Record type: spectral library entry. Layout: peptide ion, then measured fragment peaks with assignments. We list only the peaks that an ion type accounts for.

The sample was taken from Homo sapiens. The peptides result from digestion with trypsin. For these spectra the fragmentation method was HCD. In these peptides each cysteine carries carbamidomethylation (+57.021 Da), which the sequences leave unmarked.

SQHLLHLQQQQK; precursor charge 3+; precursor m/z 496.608
* [110.072:53] <H immonium>
* [129.103:99] <y1-H2O+>
* [130.087:63] <y1-NH3+>
* [147.113:100] <y1+>
* [216.098:17] <b2+>
* [266.151:14] <y4++>
* [353.160:12] <b3+>
* [424.912:17] <y10+++>
* [455.250:15] <y7++>
* [636.864:21] <y10++>
* [772.438:15] <y6+>
P(correct): 99%